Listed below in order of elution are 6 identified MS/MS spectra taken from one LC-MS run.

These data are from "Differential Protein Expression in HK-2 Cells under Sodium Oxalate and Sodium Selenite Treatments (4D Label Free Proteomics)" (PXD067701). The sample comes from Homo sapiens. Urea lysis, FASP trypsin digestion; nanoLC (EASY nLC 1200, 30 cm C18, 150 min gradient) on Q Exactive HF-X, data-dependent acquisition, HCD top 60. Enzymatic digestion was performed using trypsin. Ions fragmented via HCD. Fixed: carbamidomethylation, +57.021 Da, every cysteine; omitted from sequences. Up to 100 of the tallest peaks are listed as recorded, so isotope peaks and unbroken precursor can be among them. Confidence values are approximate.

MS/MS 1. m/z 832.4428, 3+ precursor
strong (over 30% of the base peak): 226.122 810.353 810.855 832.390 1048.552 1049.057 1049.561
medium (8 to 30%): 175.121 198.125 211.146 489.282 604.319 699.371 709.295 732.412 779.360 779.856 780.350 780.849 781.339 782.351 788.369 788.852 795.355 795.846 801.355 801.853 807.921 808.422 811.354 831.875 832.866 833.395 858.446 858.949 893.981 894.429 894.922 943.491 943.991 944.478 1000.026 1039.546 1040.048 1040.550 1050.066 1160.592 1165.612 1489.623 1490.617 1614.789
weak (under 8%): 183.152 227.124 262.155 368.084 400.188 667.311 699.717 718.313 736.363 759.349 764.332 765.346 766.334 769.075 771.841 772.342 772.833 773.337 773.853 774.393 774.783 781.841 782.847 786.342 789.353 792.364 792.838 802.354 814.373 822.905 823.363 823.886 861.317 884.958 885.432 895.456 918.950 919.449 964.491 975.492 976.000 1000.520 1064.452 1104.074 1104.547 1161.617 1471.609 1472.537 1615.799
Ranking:
1) SSPQPLVATPSQHHQQQQQQIK, very likely, 90%
Modified residues: none
Elemental formula: C106H171N35O35
Bonds covered: 6 of 21
Source protein: CXXC-type zinc finger protein 1 (CXXC1, Q9P0U4)
Species: Homo sapiens
Fragment assignments: 1165.612 is y9, 1614.789 is y13, 807.921 is y13++, 858.446 is y14++, 943.491 is y16++, 1000.026 is y17++, 1048.552 is y18++, 400.188 is b4, 884.958 is y15-H2O++, 885.432 is y15-NH3++, 1039.546 is y18-H2O++, 1040.048 is y18-NH3++, 1104.074 is y19-NH3++, 808.422 is y13++ iso1, 858.949 is y14++ iso1, 943.991 is y16++ iso1, 1000.520 is y17++ iso1, 1040.550 is y18-NH3++ iso1, 1049.057 is y18++ iso1, 1049.561 is y18++ iso2, 1050.066 is y18++ iso3, 1615.799 is y13 iso1

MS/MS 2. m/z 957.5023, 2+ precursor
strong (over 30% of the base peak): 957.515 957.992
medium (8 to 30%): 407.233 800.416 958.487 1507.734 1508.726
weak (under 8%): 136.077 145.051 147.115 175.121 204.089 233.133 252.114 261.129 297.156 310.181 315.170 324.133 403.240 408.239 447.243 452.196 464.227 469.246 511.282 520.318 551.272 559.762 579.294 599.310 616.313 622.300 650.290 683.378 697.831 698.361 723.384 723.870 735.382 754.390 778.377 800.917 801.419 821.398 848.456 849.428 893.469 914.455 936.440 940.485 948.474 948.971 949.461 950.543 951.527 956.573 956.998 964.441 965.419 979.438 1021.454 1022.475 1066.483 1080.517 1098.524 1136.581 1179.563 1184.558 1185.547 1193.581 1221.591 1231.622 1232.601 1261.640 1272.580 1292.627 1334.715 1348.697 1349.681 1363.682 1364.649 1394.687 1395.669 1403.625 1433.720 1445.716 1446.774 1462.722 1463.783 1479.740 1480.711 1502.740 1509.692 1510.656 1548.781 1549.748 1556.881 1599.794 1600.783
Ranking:
1) KGEPGPPDADGPLYLPYK, near certain, 99%
Modified residues: none
Elemental formula: C89H132N20O27
Bonds covered: 14 of 17
Source protein: Ribosome-binding protein 1 (RRBP1, Q9P2E9)
Species: Homo sapiens
Fragment assignments: 147.115 is y1, 310.181 is y2, 407.233 is y3, 520.318 is y4, 683.378 is y5, 950.543 is y8, 1136.581 is y10, 1348.697 is y12, 1445.716 is y13, 723.384 is y13++, 1502.740 is y14, 1599.794 is y15, 800.416 is y15++, 315.170 is b3, 469.246 is b5, 778.377 is b8, 849.428 is b9, 964.441 is b10, 1021.454 is b11, 559.762 is b12++, 1231.622 is b13, 616.313 is b13++, 1394.687 is b14, 697.831 is b14++, 1507.734 is b15, 754.390 is b15++, 297.156 is b3-H2O, 948.474 is parent-H2O++, 136.077 is immonium Y, 408.239 is y3 iso1, 800.917 is y15++ iso1, 801.419 is y15++ iso2, 948.971 is parent-H2O++ iso1, 1508.726 is b15 iso1

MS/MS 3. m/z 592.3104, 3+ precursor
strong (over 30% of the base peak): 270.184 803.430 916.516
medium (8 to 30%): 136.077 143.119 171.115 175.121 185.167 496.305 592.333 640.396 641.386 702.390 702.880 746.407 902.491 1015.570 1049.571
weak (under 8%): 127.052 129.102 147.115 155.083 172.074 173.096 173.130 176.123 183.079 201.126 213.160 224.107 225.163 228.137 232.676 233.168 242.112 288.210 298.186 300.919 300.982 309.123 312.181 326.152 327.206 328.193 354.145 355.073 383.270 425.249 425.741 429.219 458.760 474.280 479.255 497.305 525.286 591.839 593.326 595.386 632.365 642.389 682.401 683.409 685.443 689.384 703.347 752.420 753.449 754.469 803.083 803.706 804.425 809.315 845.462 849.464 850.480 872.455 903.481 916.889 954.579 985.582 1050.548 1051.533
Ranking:
1) EAGNPGSLFGYSVALHR, very likely, 90%
Modified residues: none
Elemental formula: C79H119N23O24
Bonds covered: 9 of 16
Source protein: Integrin alpha-3 (ITGA3, P26006)
Species: Homo sapiens
Fragment assignments: 175.121 is y1, 312.181 is y2, 496.305 is y4, 298.186 is y5++, 682.401 is y6, 845.462 is y7, 902.491 is y8, 1049.571 is y9, 525.286 is y9++, 702.390 is y13++, 183.079 is b2-H2O, 354.145 is b4-H2O, 173.096 is a2, 136.077 is immonium Y, 176.123 is y1 iso1, 497.305 is y4 iso1, 683.409 is y6 iso1

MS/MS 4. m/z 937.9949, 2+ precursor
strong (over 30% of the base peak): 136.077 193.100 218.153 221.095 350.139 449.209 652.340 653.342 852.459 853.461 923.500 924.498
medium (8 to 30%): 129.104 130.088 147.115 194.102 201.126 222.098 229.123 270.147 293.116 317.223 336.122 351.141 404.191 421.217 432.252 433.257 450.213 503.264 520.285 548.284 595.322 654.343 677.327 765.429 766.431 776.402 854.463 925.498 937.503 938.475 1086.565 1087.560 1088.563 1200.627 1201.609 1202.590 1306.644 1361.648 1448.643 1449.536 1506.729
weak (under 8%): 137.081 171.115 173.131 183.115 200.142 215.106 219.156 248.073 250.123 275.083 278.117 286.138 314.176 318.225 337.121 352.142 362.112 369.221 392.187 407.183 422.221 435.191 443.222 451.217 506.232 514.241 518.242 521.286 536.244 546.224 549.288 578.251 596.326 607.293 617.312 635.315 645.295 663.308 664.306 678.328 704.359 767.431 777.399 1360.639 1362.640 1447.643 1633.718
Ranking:
1) TPAVSISCLELSNNLEK, very likely, 90%
Modified residues: only the fixed ones
Elemental formula: C79H135N21O29S
Bonds covered: 5 of 16
Source protein: Proton-coupled zinc antiporter SLC30A1 (SLC30A1, Q9Y6M5)
Species: Homo sapiens
Fragment assignments: 147.115 is y1, 704.359 is y6, 1306.644 is y11, 270.147 is b3, 369.221 is b4, 129.104 is y1-H2O, 130.088 is y1-NH3, 1201.609 is y10-H2O, 1202.590 is y10-NH3, 171.115 is a2

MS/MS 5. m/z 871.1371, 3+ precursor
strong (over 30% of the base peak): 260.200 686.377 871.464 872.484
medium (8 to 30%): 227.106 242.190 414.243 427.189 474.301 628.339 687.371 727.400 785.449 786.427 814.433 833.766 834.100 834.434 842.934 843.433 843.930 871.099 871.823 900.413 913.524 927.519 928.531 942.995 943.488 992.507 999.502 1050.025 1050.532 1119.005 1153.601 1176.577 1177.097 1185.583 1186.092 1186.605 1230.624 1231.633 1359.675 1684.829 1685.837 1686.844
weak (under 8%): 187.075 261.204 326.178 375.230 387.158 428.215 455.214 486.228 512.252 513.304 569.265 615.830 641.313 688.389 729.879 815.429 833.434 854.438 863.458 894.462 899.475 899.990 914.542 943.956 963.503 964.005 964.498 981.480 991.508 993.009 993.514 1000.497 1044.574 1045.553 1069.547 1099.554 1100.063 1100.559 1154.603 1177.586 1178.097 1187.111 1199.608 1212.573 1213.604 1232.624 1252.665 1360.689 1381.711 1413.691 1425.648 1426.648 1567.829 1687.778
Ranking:
1) LKGDVDVSLPEVEGEMKVPDVDIK, near certain, 99%
Modified residues: none
Elemental formula: C114H191N27O40S
Bonds covered: 18 of 23
Source protein: Neuroblast differentiation-associated protein AHNAK (AHNAK, Q09666)
Species: Homo sapiens
Fragment assignments: 260.200 is y2, 375.230 is y3, 474.301 is y4, 686.377 is y6, 785.449 is y7, 913.524 is y8, 1044.574 is y9, 1230.624 is y11, 615.830 is y11++, 1359.675 is y12, 729.879 is y13++, 1684.829 is y15, 842.934 is y15++, 899.475 is y16++, 942.995 is y17++, 992.507 is y18++, 1050.025 is y19++, 1099.554 is y20++, 1185.583 is y22++, 833.434 is y23+++, 242.190 is b2, 414.243 is b4, 513.304 is b5, 628.339 is b6, 727.400 is b7, 814.433 is b8, 927.519 is b9, 1153.601 is b11, 1252.665 is b12, 1381.711 is b13, 963.503 is b18++, 1069.547 is b20++, 1176.577 is b22++, 1213.604 is y11-NH3, 1177.097 is y22-NH3++, 455.214 is PEVE internal, 261.204 is y2 iso1, 833.766 is y23+++ iso1, 834.100 is y23+++ iso2, 834.434 is y23+++ iso3, 843.433 is y15++ iso1, 843.930 is y15++ iso2, 943.488 is y17++ iso1, 964.005 is b18++ iso1, 964.498 is b18++ iso2, 993.009 is y18++ iso1, 993.514 is y18++ iso2, 1050.532 is y19++ iso1, 1100.063 is y20++ iso1, 1100.559 is y20++ iso2, 1154.603 is b11 iso1, 1186.092 is y22++ iso1, 1231.633 is y11 iso1, 1360.689 is y12 iso1, 1685.837 is y15 iso1, 1686.844 is y15 iso2

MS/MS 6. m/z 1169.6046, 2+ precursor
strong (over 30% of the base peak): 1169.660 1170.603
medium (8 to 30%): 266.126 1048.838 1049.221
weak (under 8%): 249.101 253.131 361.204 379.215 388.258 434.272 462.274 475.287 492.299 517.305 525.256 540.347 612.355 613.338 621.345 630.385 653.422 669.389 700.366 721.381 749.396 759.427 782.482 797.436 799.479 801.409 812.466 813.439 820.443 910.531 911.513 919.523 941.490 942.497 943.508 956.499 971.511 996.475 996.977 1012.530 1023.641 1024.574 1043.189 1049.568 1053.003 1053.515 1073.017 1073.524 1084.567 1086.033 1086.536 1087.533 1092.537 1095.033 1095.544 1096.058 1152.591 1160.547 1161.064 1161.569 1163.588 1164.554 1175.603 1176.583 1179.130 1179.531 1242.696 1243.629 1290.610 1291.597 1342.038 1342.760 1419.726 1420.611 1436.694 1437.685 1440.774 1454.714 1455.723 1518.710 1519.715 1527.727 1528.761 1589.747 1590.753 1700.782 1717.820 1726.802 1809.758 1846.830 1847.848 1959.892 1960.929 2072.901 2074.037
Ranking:
1) HQILEQAVEDYAETVHQLSK, near certain, 99%
Modified residues: none
Elemental formula: C102H160N28O35
Bonds covered: 15 of 19
Source protein: Spectrin beta chain, non-erythrocytic 1 (SPTBN1, Q01082)
Species: Homo sapiens
Fragment assignments: 475.287 is y4, 612.355 is y5, 812.466 is y7, 941.490 is y8, 1012.530 is y9, 1175.603 is y10, 1290.610 is y11, 1717.820 is y15, 266.126 is b2, 379.215 is b3, 492.299 is b4, 621.345 is b5, 749.396 is b6, 820.443 is b7, 1163.588 is b10, 1726.802 is b15, 996.475 is b17++, 1053.003 is b18++, 1700.782 is y15-NH3, 1092.537 is y19-NH3++, 249.101 is b2-NH3, 361.204 is b3-H2O, 1846.830 is b16-NH3, 1161.064 is parent-NH3++, 942.497 is y8 iso1, 943.508 is y8 iso2, 996.977 is b17++ iso1, 1161.569 is parent-NH3++ iso1, 1847.848 is b16-NH3 iso1